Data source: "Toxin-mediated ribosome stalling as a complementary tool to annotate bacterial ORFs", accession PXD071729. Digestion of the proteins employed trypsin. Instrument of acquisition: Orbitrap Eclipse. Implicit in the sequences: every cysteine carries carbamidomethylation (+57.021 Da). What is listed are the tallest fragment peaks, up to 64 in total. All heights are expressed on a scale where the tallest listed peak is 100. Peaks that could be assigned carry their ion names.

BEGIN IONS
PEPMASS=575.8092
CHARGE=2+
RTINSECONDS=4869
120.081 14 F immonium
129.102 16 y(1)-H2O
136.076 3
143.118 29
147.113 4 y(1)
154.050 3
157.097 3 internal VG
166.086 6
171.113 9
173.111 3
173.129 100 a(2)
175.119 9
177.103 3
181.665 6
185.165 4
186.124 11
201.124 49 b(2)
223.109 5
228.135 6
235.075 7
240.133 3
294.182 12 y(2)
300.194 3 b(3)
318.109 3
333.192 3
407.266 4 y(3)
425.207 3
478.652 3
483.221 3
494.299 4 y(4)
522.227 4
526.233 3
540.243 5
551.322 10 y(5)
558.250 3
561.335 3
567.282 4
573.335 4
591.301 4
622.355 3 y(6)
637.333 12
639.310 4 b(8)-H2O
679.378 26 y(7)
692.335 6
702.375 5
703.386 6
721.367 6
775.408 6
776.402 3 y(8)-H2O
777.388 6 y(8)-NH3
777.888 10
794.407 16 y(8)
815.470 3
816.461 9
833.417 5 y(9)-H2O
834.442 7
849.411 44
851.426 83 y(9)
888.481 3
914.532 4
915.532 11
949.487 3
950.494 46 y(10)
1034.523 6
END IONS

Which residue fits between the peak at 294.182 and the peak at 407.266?
The residue matching the gap of 113.084 is leucine or isoleucine (L/I), residue mass 113.084.

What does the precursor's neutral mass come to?
Neutral mass = 2 × (m/z − 1.00728) = 1149.604 Da.

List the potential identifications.
#1 SLVGDGAGSIFK, probability 99%